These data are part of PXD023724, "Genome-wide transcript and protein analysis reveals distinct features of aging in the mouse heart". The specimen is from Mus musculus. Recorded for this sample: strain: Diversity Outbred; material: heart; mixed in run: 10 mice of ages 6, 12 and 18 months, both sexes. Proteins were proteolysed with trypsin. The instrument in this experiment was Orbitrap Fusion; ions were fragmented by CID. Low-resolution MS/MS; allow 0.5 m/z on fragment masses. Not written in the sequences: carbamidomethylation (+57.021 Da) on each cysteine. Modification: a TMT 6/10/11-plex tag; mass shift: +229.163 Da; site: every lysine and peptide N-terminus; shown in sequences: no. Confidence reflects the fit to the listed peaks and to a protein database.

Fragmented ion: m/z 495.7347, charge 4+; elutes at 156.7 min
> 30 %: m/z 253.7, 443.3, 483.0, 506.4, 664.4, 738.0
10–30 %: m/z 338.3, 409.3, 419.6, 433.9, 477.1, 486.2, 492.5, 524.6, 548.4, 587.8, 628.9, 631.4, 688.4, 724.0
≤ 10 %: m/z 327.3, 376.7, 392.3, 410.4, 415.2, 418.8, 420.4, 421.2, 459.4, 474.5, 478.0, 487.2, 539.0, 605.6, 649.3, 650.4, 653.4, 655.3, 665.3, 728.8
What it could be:
1) FDLNSPWEAFPAYR, carrying a calcium ion in place of two protons (+37.947 Da) at an undetermined site (prob. 90%)
Measured neutral mass: 1978.910 Da
Fragment matches: 506.4 = y4, 664.4 = b9 2+, 738.0 = b10 2+, 253.7 = y4 2+, 409.3 = y3, 688.4 = y11 2+, 631.4 = y10 2+, 587.8 = y9 2+, 628.9 = b8 2+, 492.5 = b2, 338.3 = y2, 655.3 = b9-H2O 2+, 605.6 = b3, 653.4 = y5, 327.3 = y5 2+, 410.4 = y3 M+1